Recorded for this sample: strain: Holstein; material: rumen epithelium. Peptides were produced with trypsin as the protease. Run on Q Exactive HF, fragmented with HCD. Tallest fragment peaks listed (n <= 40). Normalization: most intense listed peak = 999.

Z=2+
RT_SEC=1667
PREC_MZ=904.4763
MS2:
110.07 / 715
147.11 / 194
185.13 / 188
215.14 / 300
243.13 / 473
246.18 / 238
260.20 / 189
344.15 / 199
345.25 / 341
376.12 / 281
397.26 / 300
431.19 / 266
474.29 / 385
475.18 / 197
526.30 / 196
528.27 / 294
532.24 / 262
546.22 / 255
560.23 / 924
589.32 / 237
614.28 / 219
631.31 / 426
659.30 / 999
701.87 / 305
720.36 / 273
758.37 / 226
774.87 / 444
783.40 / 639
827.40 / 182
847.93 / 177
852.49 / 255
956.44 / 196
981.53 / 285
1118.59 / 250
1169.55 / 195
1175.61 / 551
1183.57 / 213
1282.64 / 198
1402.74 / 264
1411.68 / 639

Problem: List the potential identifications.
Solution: IEYGGLGHEVQVEHIK (very high)

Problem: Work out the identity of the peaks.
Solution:
110.07 → imm(H)
147.11 → y1
215.14 → a2
243.13 → b2
260.20 → y2
397.26 → y3
526.30 → y4
701.87 → y13^2+
774.87 → b14^2+
783.40 → y14^2+
827.40 → b8
847.93 → y15^2+
852.49 → y7
956.44 → b9
981.53 → y8
1118.59 → y9
1175.61 → y10
1183.57 → b11
1282.64 → b12
1402.74 → y13
1411.68 → b13

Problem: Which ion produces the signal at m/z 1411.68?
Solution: m/z 1411.68: b13, the first 13 residues (IEYGGLGHEVQVE), charge 1+.

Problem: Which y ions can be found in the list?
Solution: y1, y2, y3, y4, y7, y8, y9, y10, y13, y14 and y15.

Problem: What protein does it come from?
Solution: Carboxymethylenebutenolidase homolog (CMBL, F1N2I5), residues 16 to 31.